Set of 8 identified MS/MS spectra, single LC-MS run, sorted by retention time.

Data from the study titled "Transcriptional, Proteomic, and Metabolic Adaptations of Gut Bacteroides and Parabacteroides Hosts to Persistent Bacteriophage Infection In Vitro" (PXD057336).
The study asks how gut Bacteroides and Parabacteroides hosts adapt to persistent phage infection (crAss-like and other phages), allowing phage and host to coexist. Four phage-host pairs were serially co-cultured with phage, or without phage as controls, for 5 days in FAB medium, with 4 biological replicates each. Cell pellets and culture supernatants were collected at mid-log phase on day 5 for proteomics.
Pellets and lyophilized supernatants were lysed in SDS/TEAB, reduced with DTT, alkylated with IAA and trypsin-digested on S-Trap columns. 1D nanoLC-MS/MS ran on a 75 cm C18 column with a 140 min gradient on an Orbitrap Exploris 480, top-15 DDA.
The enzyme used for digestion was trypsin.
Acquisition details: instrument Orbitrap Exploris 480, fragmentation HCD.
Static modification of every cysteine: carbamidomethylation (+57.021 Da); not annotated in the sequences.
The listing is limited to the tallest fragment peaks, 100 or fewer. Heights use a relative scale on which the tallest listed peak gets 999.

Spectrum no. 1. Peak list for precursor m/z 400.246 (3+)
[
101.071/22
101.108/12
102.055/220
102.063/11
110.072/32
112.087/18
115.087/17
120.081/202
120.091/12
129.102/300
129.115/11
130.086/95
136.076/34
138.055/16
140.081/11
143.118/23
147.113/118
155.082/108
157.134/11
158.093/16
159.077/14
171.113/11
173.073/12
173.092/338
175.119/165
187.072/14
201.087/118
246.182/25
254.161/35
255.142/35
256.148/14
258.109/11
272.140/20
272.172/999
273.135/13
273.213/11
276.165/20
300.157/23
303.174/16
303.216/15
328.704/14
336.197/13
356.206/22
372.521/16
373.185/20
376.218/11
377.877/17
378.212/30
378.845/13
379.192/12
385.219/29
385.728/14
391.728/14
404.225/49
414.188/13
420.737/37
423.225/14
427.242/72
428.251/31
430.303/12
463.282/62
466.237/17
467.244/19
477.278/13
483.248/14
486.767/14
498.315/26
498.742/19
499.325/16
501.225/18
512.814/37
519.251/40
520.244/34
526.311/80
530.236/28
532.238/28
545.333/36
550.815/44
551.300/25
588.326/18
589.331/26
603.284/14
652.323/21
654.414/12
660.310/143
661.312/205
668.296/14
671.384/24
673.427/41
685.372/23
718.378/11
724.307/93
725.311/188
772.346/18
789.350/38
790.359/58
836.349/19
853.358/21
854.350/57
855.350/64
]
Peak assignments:
- 147.11: y1 +K
- 246.18: y2 +V
- 430.30: y4 +AL
- 545.33: y5 +D
- 673.43: y6 +K
- 356.21: b3 +RAQ
- 427.24: b4 +A
- 526.31: b5 +V
- 654.41: b6 +K
- 385.22: b7++ +D
- 420.74: b8++ +A
- 477.28: b9++ +L
- 129.10: y1-H2O
- 130.09: y1-NH3
- 328.70: y6-NH3++
- 512.81: y10-H2O++
- 255.14: b5-NH3++
- 376.22: b7-H2O++
- 129.12: a1
- 498.32: a5
- 101.07: imm Q
- 101.11: imm K
- 112.09: imm R-NH3
Sequences that fit:
#1 RAQAVKDALVK [0.90]
Cleavages seen: 8 of 10
Precursor neutral mass: 1197.716 Da

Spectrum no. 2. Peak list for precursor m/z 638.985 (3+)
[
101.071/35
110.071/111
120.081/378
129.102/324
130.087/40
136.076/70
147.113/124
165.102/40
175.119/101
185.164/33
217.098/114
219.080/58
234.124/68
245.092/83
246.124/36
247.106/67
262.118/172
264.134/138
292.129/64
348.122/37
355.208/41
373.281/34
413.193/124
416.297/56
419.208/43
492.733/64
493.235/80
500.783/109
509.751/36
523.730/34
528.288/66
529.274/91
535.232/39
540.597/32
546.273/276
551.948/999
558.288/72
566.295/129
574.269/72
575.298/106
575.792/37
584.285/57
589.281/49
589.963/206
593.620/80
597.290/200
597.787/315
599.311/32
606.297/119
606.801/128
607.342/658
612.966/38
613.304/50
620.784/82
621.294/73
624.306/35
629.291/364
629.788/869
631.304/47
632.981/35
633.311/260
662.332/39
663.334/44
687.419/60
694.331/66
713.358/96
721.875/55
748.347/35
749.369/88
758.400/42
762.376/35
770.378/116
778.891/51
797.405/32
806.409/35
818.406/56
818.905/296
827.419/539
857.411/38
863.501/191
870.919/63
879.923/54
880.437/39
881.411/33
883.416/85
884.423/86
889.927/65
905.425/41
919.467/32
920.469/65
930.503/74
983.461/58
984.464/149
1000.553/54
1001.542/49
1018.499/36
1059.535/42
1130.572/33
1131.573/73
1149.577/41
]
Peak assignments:
- 175.12: y1 +R
- 528.29: y4 +PQQ
- 558.29: y10++
- 721.88: y14++
- 778.89: y15++ +N
- 827.42: y16++ +P
- 551.95: y16+++
- 589.96: y17+++ +N
- 262.12: b2 +FN
- 694.33: b14++
- 870.92: b17++ +PQQ
- 713.36: y14-NH3++
- 770.38: y15-NH3++
- 818.91: y16-NH3++
- 245.09: b2-NH3
- 234.12: a2
- 632.98: precursor-H2O+++
- 633.31: precursor-NH3+++
- 101.07: imm Q
- 120.08: imm F
- 136.08: imm Y
Sequences that fit:
#1 FNPNGGGRPGGYGRPQQR [0.90]
Cleavages seen: 7 of 17
Precursor neutral mass: 1913.933 Da

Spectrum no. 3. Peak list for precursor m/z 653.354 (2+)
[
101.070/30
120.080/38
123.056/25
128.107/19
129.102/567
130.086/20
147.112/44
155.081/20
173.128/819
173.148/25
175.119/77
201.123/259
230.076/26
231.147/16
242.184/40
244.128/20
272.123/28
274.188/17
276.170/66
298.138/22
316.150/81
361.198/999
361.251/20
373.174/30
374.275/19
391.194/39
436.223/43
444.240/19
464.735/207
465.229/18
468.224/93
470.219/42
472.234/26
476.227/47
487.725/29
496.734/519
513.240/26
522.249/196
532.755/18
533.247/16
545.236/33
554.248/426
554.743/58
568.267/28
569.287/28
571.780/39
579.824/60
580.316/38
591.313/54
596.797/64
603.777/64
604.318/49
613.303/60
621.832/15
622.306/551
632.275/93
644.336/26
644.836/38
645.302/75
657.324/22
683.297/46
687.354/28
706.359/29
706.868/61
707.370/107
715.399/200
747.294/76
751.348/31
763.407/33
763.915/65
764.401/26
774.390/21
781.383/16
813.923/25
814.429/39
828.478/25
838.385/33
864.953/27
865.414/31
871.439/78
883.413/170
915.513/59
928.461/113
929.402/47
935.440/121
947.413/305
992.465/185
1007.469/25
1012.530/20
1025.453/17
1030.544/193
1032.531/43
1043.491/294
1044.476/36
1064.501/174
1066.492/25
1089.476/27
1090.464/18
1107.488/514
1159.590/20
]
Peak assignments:
- 147.11: y1 +K
- 374.28: y3 +KV
- 715.40: y6 +PED
- 828.48: y7 +L
- 915.51: y8 +S
- 1030.54: y9 +D
- 579.82: y10++ +K
- 276.17: b2 +FK
- 391.19: b3 +D
- 591.31: b5 +SL
- 1159.59: b10
- 129.10: y1-H2O
- 130.09: y1-NH3
- 1012.53: y9-H2O
- 1043.49: b9-NH3
- 522.25: b9-NH3++
- 571.78: b10-NH3++
- 644.84: precursor-NH3++
- 120.08: imm F
Sequences that fit:
#1 FKDSLPEDKVK [0.90]
Cleavages seen: 7 of 10
Precursor neutral mass: 1304.693 Da

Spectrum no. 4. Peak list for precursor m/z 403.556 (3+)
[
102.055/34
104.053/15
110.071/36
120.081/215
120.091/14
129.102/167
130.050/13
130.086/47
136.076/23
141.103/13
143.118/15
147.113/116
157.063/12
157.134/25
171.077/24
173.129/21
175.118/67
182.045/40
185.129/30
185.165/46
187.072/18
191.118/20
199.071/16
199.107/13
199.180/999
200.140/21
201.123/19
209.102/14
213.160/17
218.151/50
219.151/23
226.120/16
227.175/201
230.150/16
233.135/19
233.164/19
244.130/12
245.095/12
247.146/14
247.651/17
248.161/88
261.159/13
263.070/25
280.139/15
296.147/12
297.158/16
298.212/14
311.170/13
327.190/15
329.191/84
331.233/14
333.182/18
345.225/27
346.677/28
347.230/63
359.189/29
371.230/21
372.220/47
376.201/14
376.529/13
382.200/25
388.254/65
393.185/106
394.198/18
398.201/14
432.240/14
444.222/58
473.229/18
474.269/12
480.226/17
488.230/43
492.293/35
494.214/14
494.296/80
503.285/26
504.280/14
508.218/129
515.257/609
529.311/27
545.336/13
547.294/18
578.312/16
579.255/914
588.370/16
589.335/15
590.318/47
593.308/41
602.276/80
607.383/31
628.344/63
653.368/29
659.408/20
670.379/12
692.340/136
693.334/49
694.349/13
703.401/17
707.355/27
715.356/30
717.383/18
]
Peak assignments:
- 147.11: y1 +K
- 248.16: y2 +T
- 347.23: y3 +V
- 494.30: y4 +F
- 247.65: y4++
- 607.38: y5 +L
- 200.14: b2 +KA
- 473.23: b5 +ESG
- 602.28: b6 +E
- 715.36: b7 +L
- 129.10: y1-H2O
- 130.09: y1-NH3
- 230.15: y2-H2O
- 311.17: b3-H2O
- 398.20: b4-H2O
- 102.06: imm E
- 120.08: imm F
Sequences that fit:
#1 KAESGELFVTK [0.90]
Cleavages seen: 7 of 10
Precursor neutral mass: 1207.646 Da

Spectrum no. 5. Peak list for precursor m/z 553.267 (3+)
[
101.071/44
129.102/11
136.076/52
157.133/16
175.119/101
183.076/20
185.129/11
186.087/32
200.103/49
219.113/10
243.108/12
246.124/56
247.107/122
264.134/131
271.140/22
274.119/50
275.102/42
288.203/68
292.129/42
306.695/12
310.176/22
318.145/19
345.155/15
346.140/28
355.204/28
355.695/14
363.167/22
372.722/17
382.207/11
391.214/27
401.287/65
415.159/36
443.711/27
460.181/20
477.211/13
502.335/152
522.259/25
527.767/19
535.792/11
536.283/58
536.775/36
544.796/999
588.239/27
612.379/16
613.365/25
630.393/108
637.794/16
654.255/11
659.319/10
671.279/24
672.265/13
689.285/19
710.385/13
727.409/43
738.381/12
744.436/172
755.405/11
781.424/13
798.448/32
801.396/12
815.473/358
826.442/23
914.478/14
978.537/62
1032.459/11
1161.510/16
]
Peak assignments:
- 310.18: y2 +YK
- 522.26: y4 +PD
- 659.32: y5 +H
- 1032.46: y8 +NCV
- 1161.51: y9 +E
- 637.79: y10++ +I
- 200.10: b2 +AQ
- 271.14: b3 +A
- 129.10: y1-H2O
- 183.08: b2-NH3
- 101.07: imm Q
- 136.08: imm Y
Sequences that fit:
#1 AQAIIENCVHPDYK [0.90]
Cleavages seen: 8 of 13
Precursor neutral mass: 1656.779 Da
Looks chimeric with: QYANQTLLR, charge 2, m/z 553.80; its peaks: y1 175.12, y2 288.20, b2 292.13, b3 363.17, y3 401.29, b4 477.21, y4 502.34, y5 630.39, y6 744.44, y7 815.47, y8 978.54

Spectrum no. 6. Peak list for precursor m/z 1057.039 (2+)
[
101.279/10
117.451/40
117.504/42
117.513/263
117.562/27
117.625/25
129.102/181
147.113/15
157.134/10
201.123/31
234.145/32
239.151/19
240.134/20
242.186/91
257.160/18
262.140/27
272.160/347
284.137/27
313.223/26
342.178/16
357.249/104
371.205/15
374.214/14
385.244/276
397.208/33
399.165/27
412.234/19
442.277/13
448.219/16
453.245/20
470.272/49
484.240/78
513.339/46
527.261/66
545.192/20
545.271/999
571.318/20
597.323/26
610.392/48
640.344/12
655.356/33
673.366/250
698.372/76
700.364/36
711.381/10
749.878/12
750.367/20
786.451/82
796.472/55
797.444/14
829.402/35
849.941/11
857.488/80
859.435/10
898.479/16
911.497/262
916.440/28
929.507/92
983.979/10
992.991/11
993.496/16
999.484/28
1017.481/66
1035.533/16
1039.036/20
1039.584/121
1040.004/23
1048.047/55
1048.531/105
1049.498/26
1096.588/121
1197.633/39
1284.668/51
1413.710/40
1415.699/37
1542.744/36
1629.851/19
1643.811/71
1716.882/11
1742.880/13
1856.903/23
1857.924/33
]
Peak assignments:
- 147.11: y1 +K
- 234.15: y2 +S
- 397.21: y3 +Y
- 484.24: y4 +S
- 597.32: y5 +L
- 698.37: y6 +T
- 797.44: y7 +V
- 898.48: y8 +T
- 1096.59: y10 +PT
- 1197.63: y11 +T
- 1284.67: y12 +S
- 1413.71: y13 +E
- 1542.74: y14 +E
- 1643.81: y15 +T
- 1742.88: y16 +V
- 1856.90: y17 +N
- 992.99: y18++ +Q
- 257.16: b2 +KQ
- 371.21: b3 +N
- 470.27: b4 +V
- 571.32: b5 +T
- 700.36: b6 +E
- 829.40: b7 +E
- 916.44: b8 +S
- 1017.48: b9 +T
- 1415.70: b13
- 1629.85: b15 +TL
- 1716.88: b16 +S
- 983.98: b18++ +YS
- 129.10: y1-H2O
- 239.15: b2-H2O
- 240.13: b2-NH3
- 453.25: b4-NH3
- 999.48: b9-H2O
- 749.88: b14-H2O++
- 750.37: b14-NH3++
- 849.94: b16-H2O++
- 442.28: a4
- 1048.05: precursor-H2O++
- 1048.53: precursor-NH3++
- 342.18: QNV internal
- 993.50: y18++ isotope
Sequences that fit:
#1 KQNVTEESTPTTVTLSYSK [0.99]
Cleavages seen: 17 of 18
Protein match: DUF1080 domain-containing protein (DWX27_16210, A0A3E4KVZ5)
Residues: 26-44
Precursor neutral mass: 2112.063 Da

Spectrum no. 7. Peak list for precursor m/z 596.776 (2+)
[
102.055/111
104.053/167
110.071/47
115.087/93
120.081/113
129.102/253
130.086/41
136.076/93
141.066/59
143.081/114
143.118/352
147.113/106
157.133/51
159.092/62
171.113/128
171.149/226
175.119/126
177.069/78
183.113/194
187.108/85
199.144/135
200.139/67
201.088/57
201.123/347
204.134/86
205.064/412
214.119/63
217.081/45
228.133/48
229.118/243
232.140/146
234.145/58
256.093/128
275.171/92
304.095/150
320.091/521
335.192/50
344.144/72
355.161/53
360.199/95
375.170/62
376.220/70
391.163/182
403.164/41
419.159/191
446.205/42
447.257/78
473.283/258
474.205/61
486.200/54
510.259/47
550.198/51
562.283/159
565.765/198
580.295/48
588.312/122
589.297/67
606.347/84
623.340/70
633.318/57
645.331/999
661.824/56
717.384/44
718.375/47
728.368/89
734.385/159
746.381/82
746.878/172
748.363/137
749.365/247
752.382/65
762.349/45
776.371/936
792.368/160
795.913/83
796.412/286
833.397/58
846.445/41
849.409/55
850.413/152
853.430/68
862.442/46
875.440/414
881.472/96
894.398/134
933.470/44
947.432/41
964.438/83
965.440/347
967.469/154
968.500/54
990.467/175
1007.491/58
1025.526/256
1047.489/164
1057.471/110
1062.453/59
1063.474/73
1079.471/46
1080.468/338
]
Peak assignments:
- 147.11: y1 +K
- 204.13: y2 +G
- 275.17: y3 +A
- 376.22: y4 +T
- 447.26: y5 +A
- 562.28: y6 +D
- 748.36: y7 +W
- 849.41: y8 +T
- 964.44: y9 +D
- 1079.47: y10 +D
- 229.12: b2 +LD
- 344.14: b3 +D
- 129.10: y1-H2O
- 130.09: y1-NH3
- 187.11: y2-NH3
- 474.21: y9-NH3++
- 201.12: a2
- 159.09: imm W
Sequences that fit:
#1 LDDTWDATAGK [0.90]
Cleavages seen: 10 of 10
Precursor neutral mass: 1191.537 Da

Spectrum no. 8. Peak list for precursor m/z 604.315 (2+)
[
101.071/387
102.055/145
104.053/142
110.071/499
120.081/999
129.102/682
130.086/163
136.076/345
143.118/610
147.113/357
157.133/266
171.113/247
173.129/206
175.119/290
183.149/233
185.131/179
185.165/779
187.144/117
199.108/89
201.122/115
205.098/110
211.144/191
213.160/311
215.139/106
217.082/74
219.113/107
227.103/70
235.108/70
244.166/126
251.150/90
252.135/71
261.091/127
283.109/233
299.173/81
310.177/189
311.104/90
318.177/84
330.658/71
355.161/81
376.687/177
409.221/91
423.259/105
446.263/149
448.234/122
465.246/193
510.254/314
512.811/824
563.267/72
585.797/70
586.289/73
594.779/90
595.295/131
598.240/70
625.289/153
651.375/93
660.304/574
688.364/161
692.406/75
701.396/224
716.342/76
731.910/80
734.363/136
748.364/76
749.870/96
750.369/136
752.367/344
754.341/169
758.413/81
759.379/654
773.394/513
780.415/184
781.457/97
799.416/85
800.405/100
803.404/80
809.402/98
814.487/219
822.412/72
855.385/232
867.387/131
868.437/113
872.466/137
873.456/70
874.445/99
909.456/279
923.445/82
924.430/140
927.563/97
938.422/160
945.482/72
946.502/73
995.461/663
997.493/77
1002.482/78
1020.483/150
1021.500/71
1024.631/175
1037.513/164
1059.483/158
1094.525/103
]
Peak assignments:
- 147.11: y1 +K
- 310.18: y2 +Y
- 423.26: y3 +L
- 651.38: y5 +DI
- 780.42: y6 +E
- 909.46: y7 +E
- 1037.51: y8 +Q
- 171.11: b2 +GL
- 299.17: b3 +Q
- 129.10: y1-H2O
- 130.09: y1-NH3
- 1020.48: y8-NH3
- 510.25: y8-H2O++
- 143.12: a2
- 101.07: imm Q
- 102.06: imm E
- 136.08: imm Y
Sequences that fit:
#1 GLQEEDILYK [0.99]
Cleavages seen: 7 of 9
Protein match: Phosphoribosylamine--glycine ligase (purD, A0A414KYW1)
Residues: 261-270
Precursor neutral mass: 1206.615 Da